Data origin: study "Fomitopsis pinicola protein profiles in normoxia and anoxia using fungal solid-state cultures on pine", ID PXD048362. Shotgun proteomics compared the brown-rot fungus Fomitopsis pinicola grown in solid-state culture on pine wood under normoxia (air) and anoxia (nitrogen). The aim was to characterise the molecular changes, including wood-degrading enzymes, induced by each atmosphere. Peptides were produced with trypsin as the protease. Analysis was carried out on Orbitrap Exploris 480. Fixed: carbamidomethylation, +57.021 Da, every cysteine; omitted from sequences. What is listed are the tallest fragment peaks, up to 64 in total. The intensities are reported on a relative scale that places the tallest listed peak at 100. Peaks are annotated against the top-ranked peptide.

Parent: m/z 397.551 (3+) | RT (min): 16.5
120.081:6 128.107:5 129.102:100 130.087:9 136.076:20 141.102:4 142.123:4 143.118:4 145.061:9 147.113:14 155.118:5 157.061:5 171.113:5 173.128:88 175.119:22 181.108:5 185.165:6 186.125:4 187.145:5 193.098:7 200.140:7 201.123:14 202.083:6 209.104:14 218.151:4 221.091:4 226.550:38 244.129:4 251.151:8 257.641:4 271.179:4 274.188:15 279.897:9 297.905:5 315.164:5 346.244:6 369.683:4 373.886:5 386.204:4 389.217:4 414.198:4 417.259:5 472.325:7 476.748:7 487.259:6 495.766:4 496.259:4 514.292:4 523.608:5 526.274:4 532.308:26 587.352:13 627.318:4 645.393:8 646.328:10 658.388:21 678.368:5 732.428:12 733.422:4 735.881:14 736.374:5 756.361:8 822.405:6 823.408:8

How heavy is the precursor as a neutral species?
1189.631 Da, found by subtracting 1.00728 from the m/z and multiplying the difference by 3.

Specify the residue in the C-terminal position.
Lysine [K].

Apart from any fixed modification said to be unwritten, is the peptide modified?
No, none to report.

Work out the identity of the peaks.
129.102 is y1-H2O+, 130.087 is y1-NH3+, 147.113 is y1+, 173.128 is a2+, 200.140 is y2-H2O+, 201.123 is b2+, 218.151 is y2+, 315.164 is int. NSL, 346.244 is y3+, 386.204 is int. NSLA, 487.259 is b10++, 495.766 is y10++, 514.292 is y5-H2O+, 532.308 is y5+, 645.393 is y6+, 732.428 is y7+

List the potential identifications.
SLGSNSLADKAK [99%]
Another precursor seems to contribute: ITGYETHDVR, 3+, precursor 397.53. Ions: 175.119 is y1+, 274.188 is y2+, 389.217 is y3+, 526.274 is y4+, 627.318 is y5+, 756.361 is y6+